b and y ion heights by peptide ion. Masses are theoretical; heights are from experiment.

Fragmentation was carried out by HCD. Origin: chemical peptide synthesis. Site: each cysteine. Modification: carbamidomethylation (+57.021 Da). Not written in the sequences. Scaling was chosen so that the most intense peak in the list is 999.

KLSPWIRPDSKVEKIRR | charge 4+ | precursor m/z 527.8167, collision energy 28
175.1190 : 83 = y1
242.1863 : 55 = b2
286.7032 : 55 = y4²⁺
508.3222 : 83 = y8²⁺
594.0162 : 305 = y14³⁺
623.0269 : 999 = y15³⁺
660.7216 : 777 = y16³⁺

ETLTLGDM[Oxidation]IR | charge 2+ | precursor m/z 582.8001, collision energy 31
175.1190 : 90 = y1
231.0975 : 140 = b2
288.2030 : 30 = y2
344.1816 : 50 = b3
360.6891 : 50 = y6²⁺
411.2129 : 40 = y7²⁺
435.2384 : 80 = y3
445.2293 : 60 = b4
467.7549 : 20 = y8²⁺
550.2654 : 90 = y4
607.2868 : 999 = y5
720.3709 : 490 = y6
821.4186 : 519 = y7
934.5026 : 150 = y8

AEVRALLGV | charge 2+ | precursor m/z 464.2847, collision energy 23
118.0863 : 180 = y1
175.1077 : 759 = y2
201.0870 : 130 = b2
288.1918 : 140 = y3
300.1554 : 10 = b3
320.6925 : 50 = b6²⁺
377.2345 : 40 = b7²⁺
405.7452 : 50 = b8²⁺
456.2565 : 30 = b4
527.2936 : 30 = b5
628.4141 : 60 = y6
640.3777 : 410 = b6
727.4825 : 230 = y7
753.4617 : 999 = b7
810.4832 : 420 = b8
856.5251 : 20 = y8

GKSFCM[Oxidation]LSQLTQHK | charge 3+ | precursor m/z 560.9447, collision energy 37
147.1128 : 320 = y1
186.1237 : 579 = b2
273.1557 : 110 = b3
284.1717 : 999 = y2
290.6310 : 50 = b5²⁺
364.1487 : 50 = b6²⁺
412.2303 : 200 = y3
420.2242 : 60 = b4
421.2299 : 50 = y7²⁺
464.2068 : 40 = b8²⁺
513.2780 : 759 = y4
580.2548 : 210 = b5
626.3621 : 729 = y5
631.3050 : 50 = y10²⁺
727.2902 : 250 = b6
754.4206 : 240 = y6
840.3743 : 160 = b7
841.4526 : 709 = y7
927.4063 : 50 = b8
954.5367 : 210 = y8
1055.4648 : 50 = b9

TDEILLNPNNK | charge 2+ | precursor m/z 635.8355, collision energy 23
147.1128 : 70 = y1
217.0819 : 270 = b2
261.1557 : 50 = y2
346.1245 : 729 = b3
375.1987 : 50 = y3
459.2086 : 549 = b4
472.2514 : 709 = y4
572.2926 : 350 = b5
586.2944 : 799 = y5
685.3767 : 250 = b6
699.3784 : 779 = y6
799.4196 : 130 = b7
812.4625 : 999 = y7
925.5466 : 260 = y8
1054.5891 : 160 = y9

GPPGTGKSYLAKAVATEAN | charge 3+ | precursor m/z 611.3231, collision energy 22
133.0608 : 769 = y1
155.0815 : 120 = b2
204.0979 : 280 = y2
252.1343 : 10 = b3
309.1557 : 10 = b4
333.1405 : 30 = y3
410.2034 : 20 = b5
434.1881 : 30 = y4
479.7533 : 20 = b10²⁺
505.2253 : 40 = y5
579.3193 : 20 = b12²⁺
595.3198 : 10 = b7
614.8379 : 30 = b13²⁺
664.3721 : 150 = b14²⁺
699.8906 : 120 = b15²⁺
750.4145 : 130 = b16²⁺
790.9175 : 20 = y16²⁺
814.9358 : 639 = b17²⁺
839.4440 : 230 = y17²⁺
845.4152 : 10 = b9
850.4543 : 999 = b18²⁺
874.4629 : 10 = y9
958.4993 : 20 = b10
1029.5364 : 30 = b11

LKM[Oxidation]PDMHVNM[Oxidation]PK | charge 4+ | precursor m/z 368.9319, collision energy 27
147.1128 : 200 = y1
195.1145 : 80 = b3²⁺
242.1863 : 310 = b2
244.1656 : 480 = y2
290.4718 : 20 = b7³⁺
302.6598 : 30 = y5²⁺
361.5089 : 30 = b9³⁺
362.1686 : 60 = y9³⁺
371.1892 : 260 = y6²⁺
389.2217 : 100 = b3
391.2010 : 70 = y3
435.2040 : 80 = b7²⁺
436.7095 : 420 = y7²⁺
453.8788 : 999 = y11³⁺
494.2230 : 90 = y8²⁺
505.2439 : 539 = y4
541.7597 : 160 = b9²⁺
542.7493 : 480 = y9²⁺
604.3123 : 380 = y5
615.2774 : 20 = b10²⁺
616.2670 : 250 = y10²⁺
732.3419 : 20 = b6
741.3712 : 160 = y6
987.4387 : 20 = y8

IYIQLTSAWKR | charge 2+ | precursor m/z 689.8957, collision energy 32
175.1190 : 418 = y1
277.1547 : 999 = b2
303.2139 : 104 = y2
390.2387 : 149 = b3
489.2932 : 89 = y3
495.2800 : 119 = y8²⁺
518.2973 : 134 = b4
551.8220 : 373 = y9²⁺
560.3303 : 104 = y4
633.3537 : 239 = y10²⁺
647.3624 : 343 = y5
748.4100 : 924 = y6
861.4941 : 879 = y7
989.5527 : 731 = y8
1102.6367 : 537 = y9
1265.7001 : 60 = y10

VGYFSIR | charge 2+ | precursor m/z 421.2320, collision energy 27
157.0972 : 170 = b2
175.1190 : 60 = y1
288.2030 : 30 = y2
320.1605 : 60 = b3
343.1870 : 80 = y5²⁺
375.2350 : 310 = y3
522.3035 : 559 = y4
685.3668 : 390 = y5
742.3882 : 999 = y6

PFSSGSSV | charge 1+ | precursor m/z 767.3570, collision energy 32
118.0863 : 10 = y1
205.1183 : 210 = y2
245.1284 : 999 = b2
292.1503 : 100 = y3
332.1605 : 989 = b3
349.1718 : 70 = y4
419.1925 : 260 = b4
436.2038 : 170 = y5
476.2140 : 180 = b5
523.2358 : 340 = y6
563.2460 : 280 = b6
650.2780 : 140 = b7
670.3043 : 120 = y7

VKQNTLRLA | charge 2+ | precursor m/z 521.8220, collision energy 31
203.1390 : 20 = y2
228.1707 : 150 = b2
356.2292 : 60 = b3
359.2401 : 50 = y3
408.2403 : 20 = y7²⁺
420.7561 : 40 = b7²⁺
472.2878 : 430 = y8²⁺
477.2982 : 20 = b8²⁺
573.3719 : 90 = y5
687.4148 : 350 = y6
815.4734 : 999 = y7
943.5684 : 30 = y8

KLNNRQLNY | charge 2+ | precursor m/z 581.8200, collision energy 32
182.0812 : 155 = y1
242.1863 : 122 = b2
296.1241 : 200 = y2
313.6903 : 33 = b5²⁺
356.2292 : 33 = b3
377.7196 : 100 = b6²⁺
409.2082 : 22 = y3
434.2616 : 333 = b7²⁺
491.2831 : 766 = b8²⁺
517.7725 : 11 = y8²⁺
693.3679 : 78 = y5
754.4318 : 100 = b6
807.4108 : 155 = y6
867.5159 : 178 = b7
921.4537 : 999 = y7
981.5588 : 78 = b8
1034.5377 : 711 = y8

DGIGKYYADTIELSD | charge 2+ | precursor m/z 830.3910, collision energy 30
134.0448 : 90 = y1
173.0557 : 30 = b2
221.0768 : 999 = y2
286.1397 : 190 = b3
334.1609 : 290 = y3
343.1612 : 40 = b4
463.2035 : 80 = y4
471.2562 : 90 = b5
492.2271 : 80 = b9²⁺
542.7509 : 569 = b10²⁺
576.2875 : 210 = y5
599.2930 : 90 = b11²⁺
634.3195 : 280 = b6
663.8143 : 110 = b12²⁺
797.3828 : 240 = b7
868.4199 : 230 = b8
983.4469 : 390 = b9
1084.4945 : 859 = b10
1197.5786 : 260 = b11
1326.6212 : 549 = b12